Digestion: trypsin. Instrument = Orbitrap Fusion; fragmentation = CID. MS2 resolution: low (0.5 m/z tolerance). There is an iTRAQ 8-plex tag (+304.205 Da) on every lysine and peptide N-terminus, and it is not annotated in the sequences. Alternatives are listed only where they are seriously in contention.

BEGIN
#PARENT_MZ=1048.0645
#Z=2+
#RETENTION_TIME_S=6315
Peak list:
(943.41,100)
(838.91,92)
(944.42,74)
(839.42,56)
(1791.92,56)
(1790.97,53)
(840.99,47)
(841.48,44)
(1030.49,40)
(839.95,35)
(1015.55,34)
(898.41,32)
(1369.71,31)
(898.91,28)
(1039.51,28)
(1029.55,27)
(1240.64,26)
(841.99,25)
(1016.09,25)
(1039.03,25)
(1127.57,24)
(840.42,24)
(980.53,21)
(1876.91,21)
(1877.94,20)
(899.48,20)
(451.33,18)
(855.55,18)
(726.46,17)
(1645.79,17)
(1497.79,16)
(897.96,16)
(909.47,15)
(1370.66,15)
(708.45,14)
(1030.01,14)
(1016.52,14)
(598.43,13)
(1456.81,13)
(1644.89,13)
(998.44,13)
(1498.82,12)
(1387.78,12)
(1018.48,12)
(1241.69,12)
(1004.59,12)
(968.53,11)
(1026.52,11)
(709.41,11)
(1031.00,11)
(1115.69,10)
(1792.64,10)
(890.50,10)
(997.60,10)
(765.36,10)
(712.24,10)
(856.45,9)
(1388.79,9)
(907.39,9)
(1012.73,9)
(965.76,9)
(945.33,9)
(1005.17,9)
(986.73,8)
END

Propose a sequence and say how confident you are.
GGSTTGSQFLEQFK (confidence 99%)

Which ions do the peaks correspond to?
838.91: y12++, 1369.71: b11+, 1240.64: b10+, 1039.03: precursor-H2O++, 1127.57: b9+, 980.53: b8+, 451.33: y1+, 855.55: y4+, 726.46: y3+, 1497.79: b12+, 1370.66: b11+ 13C, 708.45: b5+ or y3-H2O+, 598.43: y2+, 1644.89: b13+, 1498.82: b12+ 13C, 1387.78: y9+, 1241.69: b10+ 13C, 968.53: y5+, 1115.69: y6+, 765.36: b6+, 856.45: y4+ 13C, 1388.79: y9+ 13C

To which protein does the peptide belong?
Ubiquitin associated protein 2-like (Ubap2l, A0A8I5ZUK2), residues 390 to 403 (not unique: other genes encoding it, 1).